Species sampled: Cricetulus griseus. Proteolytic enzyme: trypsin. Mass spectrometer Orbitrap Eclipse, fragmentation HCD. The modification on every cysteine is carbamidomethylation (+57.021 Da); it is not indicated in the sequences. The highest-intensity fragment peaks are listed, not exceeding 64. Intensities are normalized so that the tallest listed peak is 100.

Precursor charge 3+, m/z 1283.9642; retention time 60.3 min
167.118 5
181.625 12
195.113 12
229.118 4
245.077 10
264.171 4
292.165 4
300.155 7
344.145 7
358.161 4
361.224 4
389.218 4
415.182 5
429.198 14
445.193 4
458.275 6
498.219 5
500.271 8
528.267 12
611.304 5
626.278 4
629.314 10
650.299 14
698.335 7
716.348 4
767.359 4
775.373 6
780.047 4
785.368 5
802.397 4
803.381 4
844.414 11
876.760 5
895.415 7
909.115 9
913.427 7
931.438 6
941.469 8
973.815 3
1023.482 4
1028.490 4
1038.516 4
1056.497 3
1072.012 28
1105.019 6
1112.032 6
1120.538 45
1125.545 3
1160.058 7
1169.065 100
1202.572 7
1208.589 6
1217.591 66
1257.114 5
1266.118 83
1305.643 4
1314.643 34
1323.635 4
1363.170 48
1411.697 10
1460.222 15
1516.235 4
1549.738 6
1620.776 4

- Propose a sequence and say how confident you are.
  ALDEVTSSQPPPPPPPPPPAQEAPESTTRLDGEETSK
Confidence: firm
Lower-ranked matches: nothing close

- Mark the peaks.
  650.299 y6 | 1323.635 y12 | 1549.738 y14 | 775.373 y14^2 | 1620.776 y15 | 1023.482 y19^2 | 1072.012 y20^2 | 1120.538 y21^2 | 1169.065 y22^2 | 1217.591 y23^2 | 1266.118 y24^2 | 1314.643 y25^2 | 1363.170 y26^2 | 1411.697 y27^2 | 1460.222 y28^2 | 300.155 b3 | 429.198 b4 | 528.267 b5 | 629.314 b6 | 716.348 b7 | 803.381 b8 | 931.438 b9 | 1028.490 b10 | 1125.545 b11 | 1112.032 y21-17^2 | 1160.058 y22-18^2 | 1208.589 y23-18^2 | 1257.114 y24-18^2 | 167.118 b2-18 | 611.304 b6-18 | 698.335 b7-18 | 785.368 b8-18 | 913.427 b9-18 | 500.271 a5 | 195.113 int PP | 229.118 int LD | 245.077 int DE | 292.165 int PPP | 344.145 int DEV | 358.161 int LDE | 389.218 int PPPP | 415.182 int PEST | 445.193 int DEVT